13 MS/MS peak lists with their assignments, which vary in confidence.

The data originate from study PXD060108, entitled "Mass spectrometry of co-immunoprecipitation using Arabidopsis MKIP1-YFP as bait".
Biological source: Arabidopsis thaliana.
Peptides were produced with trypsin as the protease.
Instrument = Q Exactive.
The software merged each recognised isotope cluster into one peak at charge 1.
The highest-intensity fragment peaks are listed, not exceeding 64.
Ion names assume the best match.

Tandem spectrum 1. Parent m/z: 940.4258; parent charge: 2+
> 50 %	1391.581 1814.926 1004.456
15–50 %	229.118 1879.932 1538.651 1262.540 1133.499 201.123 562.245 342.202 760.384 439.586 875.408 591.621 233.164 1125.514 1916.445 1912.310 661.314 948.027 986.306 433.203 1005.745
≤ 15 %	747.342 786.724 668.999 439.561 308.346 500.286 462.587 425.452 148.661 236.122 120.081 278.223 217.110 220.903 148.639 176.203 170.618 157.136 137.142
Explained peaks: Imm-F at 120.081, a2 at 201.123, b2 at 229.118, b3 at 342.202, y3 at 433.203, y4 at 562.245, y5 at 661.314, y6 at 760.384, y7 at 875.408, y8 at 1004.456, y9 at 1133.499, y10 at 1262.540, y11 at 1391.581, y12 at 1538.651
Rank 1: EVLFEEEEDVVEEER
Confidence: almost certain
Not ruled out: none
Theoretical neutral mass: 1878.8371 Da | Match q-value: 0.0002 | Neutral mass: 1878.837 Da

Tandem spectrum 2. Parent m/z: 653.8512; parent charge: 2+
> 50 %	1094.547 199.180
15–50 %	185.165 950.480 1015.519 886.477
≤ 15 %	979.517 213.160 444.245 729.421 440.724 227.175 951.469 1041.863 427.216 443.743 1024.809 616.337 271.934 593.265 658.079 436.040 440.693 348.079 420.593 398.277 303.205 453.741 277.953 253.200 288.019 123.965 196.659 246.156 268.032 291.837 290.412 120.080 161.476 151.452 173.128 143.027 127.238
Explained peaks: a2 at 185.165, b2 at 213.160, y2 at 246.156, y5 at 616.337, y6 at 729.421, y8 at 979.517, y9 at 1094.547
Rank 1: LVDSYLQEIAR
Confidence: highly likely
Not ruled out: none
Theoretical neutral mass: 1305.6929 Da | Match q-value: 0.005 | Neutral mass: 1305.688 Da

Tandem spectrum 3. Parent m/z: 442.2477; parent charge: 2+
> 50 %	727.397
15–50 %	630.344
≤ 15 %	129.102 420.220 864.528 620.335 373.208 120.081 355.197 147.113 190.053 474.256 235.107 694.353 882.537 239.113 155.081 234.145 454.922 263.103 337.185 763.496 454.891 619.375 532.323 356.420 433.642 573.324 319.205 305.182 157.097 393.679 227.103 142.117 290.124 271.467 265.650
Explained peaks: a2 at 129.102, y1 at 147.113, int PG at 155.081, b2 at 157.097, int PE at 227.103, y3-H2O at 355.197, y3 at 373.208, y4 at 474.256, y5 at 573.324, y6 at 630.344, y7 at 727.397
Rank 1: GVPGVTPEK
Confidence: almost certain
Not ruled out: none
Theoretical neutral mass: 882.4811 Da | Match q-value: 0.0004 | Neutral mass: 882.481 Da

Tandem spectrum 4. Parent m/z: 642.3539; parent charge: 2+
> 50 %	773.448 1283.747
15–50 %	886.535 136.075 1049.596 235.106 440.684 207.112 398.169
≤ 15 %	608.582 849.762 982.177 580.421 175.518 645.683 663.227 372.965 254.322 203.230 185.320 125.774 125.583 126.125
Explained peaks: Imm-Y at 136.075, a2 at 207.112, b2 at 235.106, b3 at 398.169, y7 at 773.448, y8 at 886.535, y9 at 1049.596
Rank 1: AYYLSALDLVR
Confidence: highly likely
Not ruled out: none
Theoretical neutral mass: 1282.6921 Da | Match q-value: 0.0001 | Neutral mass: 1282.693 Da

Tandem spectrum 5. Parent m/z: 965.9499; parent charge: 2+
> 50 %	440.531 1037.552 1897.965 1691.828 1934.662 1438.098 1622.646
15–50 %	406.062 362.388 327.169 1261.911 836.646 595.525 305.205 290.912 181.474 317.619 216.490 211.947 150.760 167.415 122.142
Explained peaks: y9 at 1037.552
Rank 1: EESGDNYVYSPSLETIK
Confidence: about even
Not ruled out: none
Neutral mass: 1929.885 Da

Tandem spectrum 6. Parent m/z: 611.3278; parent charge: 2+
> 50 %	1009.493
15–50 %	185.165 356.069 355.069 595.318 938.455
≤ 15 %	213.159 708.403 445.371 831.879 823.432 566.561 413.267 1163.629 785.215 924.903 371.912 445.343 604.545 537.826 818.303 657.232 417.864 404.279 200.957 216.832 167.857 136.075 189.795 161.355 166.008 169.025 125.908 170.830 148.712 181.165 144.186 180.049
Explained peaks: Imm-Y at 136.075, a2 at 185.165, b2 at 213.159, y5 at 595.318, y6 at 708.403, y7 at 823.432, y8 at 938.455, y9 at 1009.493
Rank 1: VLADDIYIGSR
Confidence: almost certain
Not ruled out: none
Theoretical neutral mass: 1220.6401 Da | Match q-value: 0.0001 | From protein: DNA-directed RNA polymerase subunit beta'' (rpoC2, P56764) | Neutral mass: 1220.641 Da

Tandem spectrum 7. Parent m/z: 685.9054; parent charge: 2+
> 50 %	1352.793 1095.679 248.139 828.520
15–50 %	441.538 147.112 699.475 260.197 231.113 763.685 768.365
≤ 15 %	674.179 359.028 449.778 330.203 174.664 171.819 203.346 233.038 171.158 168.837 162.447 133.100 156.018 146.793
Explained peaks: y1 at 147.112, a2 at 248.139, y2 at 260.197, y6 at 699.475, b7-H2O at 768.365, y7 at 828.520, y10 at 1095.679
Rank 1: QFGPIENVILIK
Confidence: highly likely
Not ruled out: none
Theoretical neutral mass: 1369.7969 Da | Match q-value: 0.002 | Neutral mass: 1369.796 Da

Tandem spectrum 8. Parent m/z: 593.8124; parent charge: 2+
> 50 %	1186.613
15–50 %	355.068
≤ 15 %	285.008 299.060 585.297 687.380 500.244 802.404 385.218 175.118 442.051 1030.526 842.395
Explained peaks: y1 at 175.118, b3 at 385.218, b4 at 500.244, precursor-NH3 2+ at 585.297, y6 at 687.380, y7 at 802.404, b7 at 842.395, precursor at 1186.613
Rank 1: RLDDEVNGLR
Confidence: highly likely
Not ruled out: none
Theoretical neutral mass: 1185.6102 Da | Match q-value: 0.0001 | Neutral mass: 1185.610 Da

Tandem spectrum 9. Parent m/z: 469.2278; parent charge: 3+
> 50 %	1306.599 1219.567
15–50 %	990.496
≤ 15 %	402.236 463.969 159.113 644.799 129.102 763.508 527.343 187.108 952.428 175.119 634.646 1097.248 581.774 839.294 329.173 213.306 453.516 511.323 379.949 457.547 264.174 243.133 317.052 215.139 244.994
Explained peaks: a2 at 159.113, y1 at 175.119, b2 at 187.108, y4 2+ at 264.174, y4 at 527.343, y11 2+ at 581.774, y13-H2O 2+ at 644.799, y9 at 990.496, y12 at 1219.567, y13 at 1306.599
Rank 1: VSGGDSSSSDRPVR
Confidence: highly likely
Not ruled out: none
Theoretical neutral mass: 1404.6593 Da | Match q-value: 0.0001 | Neutral mass: 1404.662 Da

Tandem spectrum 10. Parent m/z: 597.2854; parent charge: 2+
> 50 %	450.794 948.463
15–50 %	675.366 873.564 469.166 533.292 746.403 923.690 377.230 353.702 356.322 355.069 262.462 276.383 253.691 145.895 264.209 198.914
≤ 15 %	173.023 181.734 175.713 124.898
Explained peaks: y5 at 533.292, y7 at 675.366, y8 at 746.403, y10 at 948.463
Rank 1: SSASDAAAIADSK
Confidence: highly likely
Not ruled out: none
Theoretical neutral mass: 1192.5572 Da | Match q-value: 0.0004 | Neutral mass: 1192.556 Da

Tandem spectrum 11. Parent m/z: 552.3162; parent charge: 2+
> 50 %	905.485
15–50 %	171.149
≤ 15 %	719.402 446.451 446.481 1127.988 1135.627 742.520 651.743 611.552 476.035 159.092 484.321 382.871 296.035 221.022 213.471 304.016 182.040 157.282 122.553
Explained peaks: Imm-W at 159.092, a2 at 171.149, y6 at 719.402, y7 at 905.485
Rank 1: VVWSLSVWK
Confidence: highly likely
Not ruled out: none
Theoretical neutral mass: 1102.6175 Da | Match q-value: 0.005 | Neutral mass: 1102.618 Da

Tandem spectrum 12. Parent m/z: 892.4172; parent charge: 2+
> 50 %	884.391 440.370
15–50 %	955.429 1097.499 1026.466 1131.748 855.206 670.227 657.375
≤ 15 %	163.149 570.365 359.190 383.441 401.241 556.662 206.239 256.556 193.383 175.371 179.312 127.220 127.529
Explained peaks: b4 at 359.190, y8 at 884.391, y9 at 955.429, y10 at 1026.466, y11 at 1097.499
Rank 1: SSLAAEQAAAGSFDTAMR
Confidence: highly likely
Not ruled out: none
Theoretical neutral mass: 1782.8207 Da | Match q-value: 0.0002 | Neutral mass: 1782.820 Da

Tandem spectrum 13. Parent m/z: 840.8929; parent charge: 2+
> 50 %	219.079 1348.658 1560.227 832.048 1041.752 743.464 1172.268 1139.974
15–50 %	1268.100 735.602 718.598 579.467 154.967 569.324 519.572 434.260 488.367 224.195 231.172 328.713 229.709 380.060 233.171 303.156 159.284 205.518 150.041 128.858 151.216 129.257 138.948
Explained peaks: b2 at 219.079, y4 at 434.260, y7 at 743.464, y12 at 1348.658
Rank 1: AM(ox)NPDYDDPVILSSK
Confidence: highly likely
Not ruled out: none
Theoretical neutral mass: 1679.7713 Da | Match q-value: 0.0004 | From protein: Developmentally-regulated G-protein 3 (DRG3, Q9SVA6) | Neutral mass: 1679.771 Da